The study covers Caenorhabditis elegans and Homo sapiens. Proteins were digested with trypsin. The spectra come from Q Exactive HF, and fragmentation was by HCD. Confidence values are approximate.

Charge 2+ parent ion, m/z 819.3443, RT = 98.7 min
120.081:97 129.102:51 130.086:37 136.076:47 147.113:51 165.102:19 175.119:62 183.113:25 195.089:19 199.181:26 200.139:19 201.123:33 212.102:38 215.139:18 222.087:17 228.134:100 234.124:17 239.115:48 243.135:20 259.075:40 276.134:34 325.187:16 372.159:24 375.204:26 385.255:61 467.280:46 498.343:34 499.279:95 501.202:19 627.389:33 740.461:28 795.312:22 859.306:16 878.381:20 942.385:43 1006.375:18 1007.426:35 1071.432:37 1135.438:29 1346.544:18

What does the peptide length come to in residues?
It has 12 residues.

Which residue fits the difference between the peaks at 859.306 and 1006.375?
Gap 147.069: phenylalanine (F), residue mass 147.068.

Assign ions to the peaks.
y1 +R (175.119), y6 (859.306), y7 +F (1006.375), y8 +E (1135.438), b2 +IN (228.134), b3 +F (375.204), y6-CH4SO (795.312), y7-CH4SO (942.385), y8-CH4SO (1071.432), y10-CH4SO (1346.544), a2 (200.139), immonium F (120.081)

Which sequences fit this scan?
INFQEFC[Carbamidomethyl]EM[Oxidation]M[Oxidation]TR
Conf.: high

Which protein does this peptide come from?
EF-hand domain-containing protein (cal-5, Q18136, Caenorhabditis elegans), residues 143 to 154.

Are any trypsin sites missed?
No, none.